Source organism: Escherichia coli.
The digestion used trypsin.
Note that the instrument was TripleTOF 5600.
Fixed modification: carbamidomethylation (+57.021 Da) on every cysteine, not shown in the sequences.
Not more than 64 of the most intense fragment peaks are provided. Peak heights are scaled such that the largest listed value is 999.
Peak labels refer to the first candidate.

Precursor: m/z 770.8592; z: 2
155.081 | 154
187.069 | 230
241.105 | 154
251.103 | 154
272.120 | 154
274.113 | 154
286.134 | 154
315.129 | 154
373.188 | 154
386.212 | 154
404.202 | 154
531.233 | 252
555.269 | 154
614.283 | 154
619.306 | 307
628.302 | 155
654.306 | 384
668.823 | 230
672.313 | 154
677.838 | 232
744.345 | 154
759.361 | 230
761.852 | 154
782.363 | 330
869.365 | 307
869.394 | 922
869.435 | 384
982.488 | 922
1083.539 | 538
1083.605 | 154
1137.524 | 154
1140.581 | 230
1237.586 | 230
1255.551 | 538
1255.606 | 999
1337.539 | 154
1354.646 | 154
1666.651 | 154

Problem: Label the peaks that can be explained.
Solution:
- b2, 187.069
- SY internal, 251.103
- NEA internal, 315.129
- y6, 619.306
- y12(2+), 628.302
- b7-H2O, 654.306
- y13-H2O(2+), 668.823
- b7, 672.313
- y13(2+), 677.838
- b8, 759.361
- prec-H2O(2+), 761.852
- y7, 782.363
- y8, 869.394
- y9, 982.488
- y10, 1083.539
- b11, 1137.524
- y12-H2O, 1237.586
- y13, 1354.646

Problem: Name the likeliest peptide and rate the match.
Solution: {"DAVN(+0.98)GTISYTNEAGK": "high"}

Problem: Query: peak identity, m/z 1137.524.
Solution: The ion b11 accounts for m/z 1137.524: the first 11 residues (DAVNGTISYTN), charge 1+.